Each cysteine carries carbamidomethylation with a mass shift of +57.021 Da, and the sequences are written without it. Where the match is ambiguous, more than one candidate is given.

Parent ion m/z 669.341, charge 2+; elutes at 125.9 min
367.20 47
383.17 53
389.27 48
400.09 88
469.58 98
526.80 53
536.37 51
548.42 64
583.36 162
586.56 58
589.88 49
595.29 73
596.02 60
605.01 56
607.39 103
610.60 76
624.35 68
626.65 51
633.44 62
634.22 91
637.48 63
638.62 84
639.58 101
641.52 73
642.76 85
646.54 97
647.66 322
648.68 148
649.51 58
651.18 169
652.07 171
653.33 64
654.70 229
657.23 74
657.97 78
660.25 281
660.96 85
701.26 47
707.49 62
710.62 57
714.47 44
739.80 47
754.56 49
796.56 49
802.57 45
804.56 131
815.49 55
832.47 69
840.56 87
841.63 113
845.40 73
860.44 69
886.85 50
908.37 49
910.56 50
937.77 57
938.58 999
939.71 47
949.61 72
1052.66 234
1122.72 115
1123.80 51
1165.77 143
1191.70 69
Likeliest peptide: [Carbamyl]-EINPSFAFEIK, probability 0.80; alternatively another sequence or form, probability 0.20
Ions assigned:
m/z 389.27: y3
m/z 536.37: y4
m/z 607.39: y5
m/z 754.56: y6
m/z 841.63: y7
m/z 938.58: y8
m/z 1052.66: y9
m/z 1165.77: y10
m/z 583.36: y10^2
m/z 400.09: b3
m/z 802.57: b7
m/z 949.61: b8
m/z 1191.70: b10
m/z 383.17: b3-NH3
m/z 714.47: b6-NH3
m/z 660.25: precursor-H2O^2
m/z 939.71: y8 M+1

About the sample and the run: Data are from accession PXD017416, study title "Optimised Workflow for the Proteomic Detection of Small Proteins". The biological material was derived from Bacillus subtilis subsp. subtilis str. 168. The sample: strain: 168 trp+; material: cells; extract: Lys-C digest; method: LTQ Orbitrap Elite, CID. Which fragmentation method? CID. Low-resolution MS/MS; allow 0.5 m/z on fragment masses.